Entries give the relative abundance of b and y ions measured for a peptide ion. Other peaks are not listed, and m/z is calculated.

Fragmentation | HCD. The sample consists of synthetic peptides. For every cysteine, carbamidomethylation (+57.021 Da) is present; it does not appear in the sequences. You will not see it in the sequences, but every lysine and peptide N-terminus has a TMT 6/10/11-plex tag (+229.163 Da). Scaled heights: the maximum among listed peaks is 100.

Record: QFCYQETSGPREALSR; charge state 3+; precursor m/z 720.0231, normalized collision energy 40
(175.12,100%) [y1]
(665.33,87%) [b3]
(358.23,63%) [b1]
(505.30,43%) [b2]
(956.45,40%) [b5]
(828.39,35%) [b4]
(537.29,32%) [y10++]
(446.27,29%) [y4]
(120.08,24%) [F immonium]
(575.31,24%) [y5]
(900.92,24%) [y15++]
(992.48,19%) [b15++]
(827.39,15%) [y14++]
(1085.49,14%) [b6]
(262.15,13%) [y2]
(747.37,10%) [y13++]
(892.42,10%) [b13++]
(443.25,8%) [y8++]
(885.49,8%) [y8]
(856.90,6%) [b12++]
(375.24,5%) [y3]
(486.76,5%) [y9++]
(948.96,5%) [b14++]
(1073.57,5%) [y10]
(414.74,4%) [y7++]
(792.38,4%) [b11++]
(972.52,4%) [y9]
(601.81,3%) [y11++]

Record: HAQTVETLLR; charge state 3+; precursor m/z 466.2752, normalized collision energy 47
(367.23,100%) [b1]
(175.12,44%) [y1]
(438.27,44%) [b2]
(184.12,25%) [b1++]
(631.38,16%) [y5]
(502.33,14%) [y4]
(566.32,14%) [b3]
(283.67,12%) [b3++]
(288.20,10%) [y2]
(401.29,7%) [y3]
(219.64,6%) [b2++]
(730.45,4%) [y6]
(667.37,2%) [b4]
(831.49,2%) [y7]

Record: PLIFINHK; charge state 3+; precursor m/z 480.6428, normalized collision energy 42
(440.31,100%) [b2]
(553.39,97%) [b3]
(376.28,75%) [y1]
(700.46,36%) [b4]
(257.17,28%) [y2++]
(513.33,27%) [y2]
(627.38,16%) [y3]
(314.19,5%) [y3++]
(813.54,4%) [b5]
(327.22,3%) [b1]
(740.46,3%) [y4]
(887.53,2%) [y5]
(927.59,2%) [b6]

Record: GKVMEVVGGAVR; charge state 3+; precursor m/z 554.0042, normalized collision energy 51
(502.30,100%) [b5++]
(175.12,87%) [y1]
(437.78,31%) [b4++]
(372.26,24%) [b3++]
(551.84,24%) [b6++]
(459.27,22%) [y5]
(657.40,18%) [y7]
(322.73,16%) [b2++]
(287.19,12%) [b1]
(558.34,10%) [y6]
(644.45,9%) [b2]
(917.49,9%) [y9]
(1003.60,8%) [b5]
(629.88,7%) [b8++]
(658.39,7%) [b9++]
(786.45,7%) [y8]
(274.19,6%) [y2]
(402.25,6%) [y4]
(601.37,6%) [b7++]
(874.56,5%) [b4]
(345.22,4%) [y3]
(743.52,4%) [b3]
(1016.56,4%) [y10]
(1102.67,2%) [b6]
(393.73,1%) [y8++]

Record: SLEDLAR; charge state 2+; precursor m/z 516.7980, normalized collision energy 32
(674.36,100%) [b4]
(359.24,70%) [y3]
(175.12,37%) [y1]
(787.44,27%) [b5]
(858.48,23%) [b6]
(474.27,10%) [y4]
(559.33,10%) [b3]
(317.20,7%) [b1]
(430.29,7%) [b2]
(603.31,3%) [y5]
(716.39,3%) [y6]

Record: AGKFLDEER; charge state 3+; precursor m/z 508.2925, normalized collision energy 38
(545.84,100%) [b6++]
(304.16,68%) [y2]
(175.12,56%) [y1]
(610.36,45%) [b7++]
(433.20,41%) [y3]
(674.88,22%) [b8++]
(431.78,19%) [b4++]
(488.32,14%) [b5++]
(358.25,10%) [b3++]
(611.84,9%) [y8++]
(301.21,6%) [b1]
(548.23,4%) [y4]
(120.08,3%) [F immonium]
(583.32,3%) [y7++]
(808.38,3%) [y6]

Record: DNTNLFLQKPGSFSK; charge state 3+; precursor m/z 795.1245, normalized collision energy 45
(674.33,100%) [b4]
(345.20,53%) [b1]
(787.41,53%) [b5]
(851.48,52%) [y6]
(459.24,32%) [b2]
(934.48,31%) [b6]
(376.28,30%) [y1]
(560.29,29%) [b3]
(463.31,28%) [y2]
(754.43,13%) [y5]
(610.38,12%) [y3]
(697.41,10%) [y4]
(1047.57,10%) [b7]
(1175.63,5%) [b8]
(604.87,2%) [y7++]
(815.47,1%) [b10++]

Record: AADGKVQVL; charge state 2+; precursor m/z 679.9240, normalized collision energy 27
(614.38,100%) [b8++]
(564.84,56%) [b7++]
(487.27,54%) [b3]
(872.58,25%) [y6]
(500.81,18%) [b6++]
(301.21,12%) [b1]
(451.28,8%) [b5++]
(372.24,7%) [b2]
(1058.64,5%) [y8]
(987.60,3%) [y7]
(359.23,2%) [y3]
(231.17,1%) [y2]
(1000.62,1%) [b6]

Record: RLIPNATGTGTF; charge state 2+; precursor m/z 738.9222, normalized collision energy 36
(612.44,100%) [b3]
(526.82,88%) [b8++]
(605.86,85%) [b10++]
(166.09,72%) [y1]
(577.35,62%) [b9++]
(823.54,55%) [b5]
(267.13,50%) [y2]
(447.79,49%) [b6++]
(498.31,48%) [b7++]
(499.36,48%) [b2]
(386.27,47%) [b1]
(1052.64,42%) [b8]
(894.57,40%) [b6]
(1210.71,28%) [b10]
(656.38,27%) [b11++]
(995.62,26%) [b7]
(865.41,19%) [y9]
(1153.69,16%) [b9]
(324.16,6%) [y3]
(709.49,6%) [b4]
(583.27,5%) [y6]
(425.20,3%) [y4]
(654.31,3%) [y7]
(1311.76,3%) [b11]

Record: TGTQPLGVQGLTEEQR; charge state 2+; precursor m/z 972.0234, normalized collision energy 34
(617.35,100%) [b4]
(303.18,57%) [y2]
(1326.70,43%) [y12]
(489.29,39%) [b3]
(331.22,30%) [b1]
(175.12,27%) [y1]
(432.22,21%) [y3]
(827.48,19%) [b6]
(983.57,19%) [b8]
(1116.56,18%) [y10]
(388.24,16%) [b2]
(884.50,15%) [b7]
(960.47,15%) [y8]
(832.42,14%) [y7]
(662.31,9%) [y5]
(1111.63,8%) [b9]
(714.40,7%) [b5]
(561.26,6%) [y4]
(1281.74,5%) [b11]
(1612.83,5%) [y15]
(1059.54,4%) [y9]
(1168.65,4%) [b10]
(1229.65,4%) [y11]
(1454.76,4%) [y13]
(663.85,3%) [y12++]
(775.39,3%) [y6]
(1511.83,3%) [b13]
(1640.87,3%) [b14]
(1555.81,2%) [y14]
(1382.78,1%) [b12]
(1768.93,1%) [b15]

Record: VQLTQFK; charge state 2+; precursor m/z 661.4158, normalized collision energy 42
(457.30,100%) [b2]
(329.24,96%) [b1]
(376.28,53%) [y1]
(523.34,44%) [y2]
(570.38,32%) [b3]
(752.45,29%) [y4]
(651.40,22%) [y3]
(671.43,21%) [b4]
(799.49,17%) [b5]
(865.53,13%) [y5]
(993.59,11%) [y6]
(946.56,4%) [b6]